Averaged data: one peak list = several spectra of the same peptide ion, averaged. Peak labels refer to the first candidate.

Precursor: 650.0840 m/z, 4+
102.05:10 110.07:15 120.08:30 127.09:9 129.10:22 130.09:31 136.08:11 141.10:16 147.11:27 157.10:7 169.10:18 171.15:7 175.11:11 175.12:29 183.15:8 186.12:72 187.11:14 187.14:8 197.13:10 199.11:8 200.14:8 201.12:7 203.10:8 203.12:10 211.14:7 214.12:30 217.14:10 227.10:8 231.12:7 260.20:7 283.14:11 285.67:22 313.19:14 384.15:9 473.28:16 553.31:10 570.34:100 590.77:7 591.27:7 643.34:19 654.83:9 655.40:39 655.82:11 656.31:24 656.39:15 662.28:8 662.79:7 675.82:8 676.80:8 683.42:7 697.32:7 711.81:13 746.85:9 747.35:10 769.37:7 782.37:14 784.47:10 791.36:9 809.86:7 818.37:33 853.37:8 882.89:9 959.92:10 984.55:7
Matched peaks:
E immonium	102.05
H immonium	110.07
F immonium	120.08
internal PA-CO	141.10
internal PA	169.10
y1	175.12
internal LP-CO	183.15
a2	186.12
internal LP	211.14
b2	214.12
internal PAN	283.14
y5²⁺	285.67
b3	313.19
y4	473.28
y5-NH3	553.31
y5	570.34
b12-H2O²⁺	655.82
b12-NH3²⁺	656.31
y6	683.42
y7	784.47
y9	984.55
Best match: NVVM[Oxidation]ITAQNHGFAVDEATLPANLR
Confidence: 90%
Modified residues: oxidation on M4; Calculated mass: 2596.3068 Da; Intensity explained: 48%; Bonds covered: 8 of 23; Stretches of unproven order: N1-V2, M4-D15, E16-A17, A21-L23

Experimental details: The material is from Escherichia coli. Tandem mass spectra were obtained by HCD.